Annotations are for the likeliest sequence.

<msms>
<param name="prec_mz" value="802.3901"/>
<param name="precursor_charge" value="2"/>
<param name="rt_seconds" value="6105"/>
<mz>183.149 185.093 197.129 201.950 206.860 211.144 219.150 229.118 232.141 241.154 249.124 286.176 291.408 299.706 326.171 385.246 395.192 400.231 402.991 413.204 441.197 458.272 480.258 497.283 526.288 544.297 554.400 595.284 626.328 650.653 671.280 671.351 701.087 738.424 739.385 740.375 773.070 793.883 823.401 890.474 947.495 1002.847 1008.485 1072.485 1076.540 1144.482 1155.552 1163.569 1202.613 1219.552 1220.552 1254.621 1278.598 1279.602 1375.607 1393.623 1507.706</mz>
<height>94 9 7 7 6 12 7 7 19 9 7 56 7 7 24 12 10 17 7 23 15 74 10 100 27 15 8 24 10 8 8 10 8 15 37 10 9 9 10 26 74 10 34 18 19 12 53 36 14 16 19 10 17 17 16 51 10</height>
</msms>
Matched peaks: 183.15 a2, 211.14 b2, 232.14 y2, 286.18 int VVS, 326.17 b3, 413.20 a4, 441.20 b4, 595.28 y5, 890.47 y8, 947.50 y9, 1076.54 y10, 1163.57 y11, 1278.60 y12, 1279.60 y12+i, 1375.61 y13-H2O, 1393.62 y13
Ranked matches:
#1 PIDDSEGPVVSFEGR, probability 90%
Modified residues: none
Elemental formula: C69H106N18O26
Calculated mass: 1602.7526 Da
Error: +8.2 ppm
Intensity explained: 43%
Bond coverage: 8 of 14
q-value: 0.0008
Source protein: 8-amino-7-oxononanoate synthase (bioF-1, Q8KB43)
Residues: 43-57
Species: Chlorobaculum tepidum
Precursor neutral mass: 1602.766 Da
Stretches of unproven order: P1-I2, P8-V10, S11-E13, G14-R15

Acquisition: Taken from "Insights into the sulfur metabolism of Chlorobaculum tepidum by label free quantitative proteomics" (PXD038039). The analysed material came from Chlorobaculum tepidum TLS. Conditions of this sample: material: whole cell lysate; time: 40 hours post incubation. Digested with trypsin. How were the ions fragmented? By HCD.